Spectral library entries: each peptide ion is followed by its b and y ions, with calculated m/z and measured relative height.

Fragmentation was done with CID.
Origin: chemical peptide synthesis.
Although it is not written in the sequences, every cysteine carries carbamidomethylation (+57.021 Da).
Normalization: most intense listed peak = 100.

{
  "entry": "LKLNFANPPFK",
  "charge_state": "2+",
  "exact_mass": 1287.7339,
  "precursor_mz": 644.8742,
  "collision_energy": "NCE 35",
  "mz": [242.186, 294.181, 337.187, 355.270, 391.234, 401.235, 469.313, 488.287, 498.287, 524.285, 571.821, 588.332, 602.330, 616.382, 673.367, 687.419, 801.462, 820.435, 898.515, 934.478, 1047.562, 1142.636],
  "intensity": [22, 3, 7, 14, 6, 2, 5, 82, 2, 2, 8, 32, 18, 23, 33, 7, 34, 26, 4, 54, 100, 9],
  "assignment": ["b2", "y2", "y6 2+", "b3", "y3", "b7 2+", "b4", "y4", "b9 2+", "y9 2+", "b10 2+", "y10 2+", "y5", "b5", "y6", "b6", "b7", "y7", "b8", "y8", "y9", "b10"]
}

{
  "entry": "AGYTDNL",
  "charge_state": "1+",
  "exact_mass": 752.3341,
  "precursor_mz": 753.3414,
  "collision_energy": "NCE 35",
  "mz": [246.145, 292.129, 361.172, 393.177, 462.219, 508.204, 622.247, 625.283, 682.304],
  "intensity": [5, 22, 8, 23, 48, 100, 88, 41, 9],
  "assignment": ["y2", "b3", "y3", "b4", "y4", "b5", "b6", "y5", "y6"]
}

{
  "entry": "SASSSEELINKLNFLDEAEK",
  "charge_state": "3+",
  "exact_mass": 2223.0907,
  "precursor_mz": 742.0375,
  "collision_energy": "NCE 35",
  "mz": [246.108, 276.155, 347.193, 426.211, 476.235, 483.232, 549.215, 573.786, 591.262, 603.822, 630.328, 660.843, 678.258, 687.349, 704.346, 717.385, 760.883, 773.927, 791.342, 817.425, 838.449, 851.415, 874.939, 902.970, 904.426, 939.460, 946.486, 965.457, 974.979, 990.002, 1018.469, 1033.518, 1039.500, 1069.037, 1078.542, 1146.564, 1259.648],
  "intensity": [3, 4, 3, 2, 9, 9, 2, 37, 28, 9, 22, 22, 22, 44, 63, 20, 40, 13, 6, 14, 11, 47, 4, 20, 19, 6, 22, 65, 9, 24, 8, 100, 26, 2, 11, 16, 4],
  "assignment": ["b3", "y2", "y3", "y7 2+", "y4", "y8 2+", "b6", "b11 2+", "y5", "y10 2+", "b12 2+", "y11 2+", "b7", "b13 2+", "y6", "y12 2+", "b14 2+", "y13 2+", "b8", "b15 2+", "y14 2+", "y7", "b16 2+", "y15 2+", "b9", "b17 2+", "y16 2+", "y8", "b18 2+", "y17 2+", "b10", "y18 2+", "b19 2+", "y19 2+", "y9", "b11", "b12"]
}

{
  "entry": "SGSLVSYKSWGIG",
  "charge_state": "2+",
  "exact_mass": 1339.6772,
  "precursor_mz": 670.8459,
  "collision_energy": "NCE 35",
  "mz": [232.093, 246.145, 324.179, 345.177, 411.721, 432.224, 444.245, 498.761, 519.256, 531.277, 548.277, 555.303, 576.788, 598.819, 627.330, 633.330, 647.351, 694.341, 810.414, 822.436, 897.446, 909.468, 996.515, 1095.547, 1109.599, 1152.568],
  "intensity": [3, 3, 1, 9, 3, 4, 40, 6, 5, 10, 2, 9, 13, 6, 3, 59, 17, 9, 28, 31, 100, 9, 33, 20, 6, 24],
  "assignment": ["b3", "y3", "y6 2+", "b4", "b8 2+", "y4", "b5", "y9 2+", "y5", "b6", "b10 2+", "y10 2+", "b11 2+", "y11 2+", "y12 2+", "b12 2+", "y6", "b7", "y7", "b8", "y8", "b9", "y9", "b10", "y10", "b11"]
}

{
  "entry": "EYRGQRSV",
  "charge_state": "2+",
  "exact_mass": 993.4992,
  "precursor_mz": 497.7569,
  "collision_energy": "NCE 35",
  "mz": [205.118, 351.704, 361.219, 395.701, 433.236, 439.217, 449.214, 489.278, 546.299],
  "intensity": [1, 2, 3, 10, 100, 24, 22, 49, 8],
  "assignment": ["y2", "y6 2+", "y3", "b6 2+", "y7 2+", "b7 2+", "b3", "y4", "y5"]
}

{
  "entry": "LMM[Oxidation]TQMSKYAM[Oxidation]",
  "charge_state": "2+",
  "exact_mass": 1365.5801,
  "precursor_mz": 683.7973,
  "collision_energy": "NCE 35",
  "mz": [237.090, 245.132, 373.664, 392.167, 400.154, 437.694, 484.224, 488.217, 493.215, 528.249, 561.735, 565.756, 601.274, 615.281, 621.273, 627.255, 746.321, 752.314, 839.346, 874.380, 967.441, 975.427, 1122.463, 1130.504, 1201.541],
  "intensity": [19, 4, 3, 14, 24, 3, 11, 3, 9, 38, 62, 14, 26, 81, 47, 19, 95, 30, 18, 20, 30, 45, 24, 41, 100],
  "assignment": ["y2", "b2", "y6 2+", "b3", "y3", "y7 2+", "b8 2+", "y8 2+", "b4", "y4", "y9 2+", "b9 2+", "b10 2+", "y5", "b5", "y10 2+", "y6", "b6", "b7", "y7", "b8", "y8", "y9", "b9", "b10"]
}

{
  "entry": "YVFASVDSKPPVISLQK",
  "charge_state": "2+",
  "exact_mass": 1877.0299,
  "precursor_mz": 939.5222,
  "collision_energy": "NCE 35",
  "mz": [388.255, 410.207, 475.287, 481.245, 505.324, 568.277, 588.372, 596.306, 655.888, 667.345, 687.440, 699.404, 734.922, 782.372, 784.493, 802.440, 808.456, 857.991, 869.404, 881.545, 997.499, 1009.640, 1094.552, 1096.672, 1211.699, 1290.673, 1310.768, 1397.800, 1403.757, 1468.837, 1490.789, 1603.873, 1615.905, 1731.932],
  "intensity": [2, 5, 4, 2, 4, 4, 4, 1, 3, 3, 2, 9, 11, 12, 4, 1, 18, 2, 7, 100, 20, 13, 2, 27, 21, 4, 11, 13, 6, 3, 2, 4, 2, 1],
  "assignment": ["y3", "b3", "y4", "b4", "y9 2+", "b5", "y5", "b11 2+", "y12 2+", "b6", "y6", "y13 2+", "y14 2+", "b7", "y7", "b15 2+", "y15 2+", "y16 2+", "b8", "y8", "b9", "y9", "b10", "y10", "y11", "b12", "y12", "y13", "b13", "y14", "b14", "b15", "y15", "b16"]
}

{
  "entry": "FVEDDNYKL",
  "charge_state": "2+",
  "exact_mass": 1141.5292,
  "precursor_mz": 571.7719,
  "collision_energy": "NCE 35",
  "mz": [247.144, 260.197, 326.669, 423.260, 491.214, 498.238, 506.225, 537.303, 652.330, 767.357, 883.347, 896.400],
  "intensity": [29, 12, 41, 100, 12, 12, 29, 18, 6, 18, 18, 82],
  "assignment": ["b2", "y2", "y5 2+", "y3", "b4", "y8 2+", "b8 2+", "y4", "y5", "y6", "b7", "y7"]
}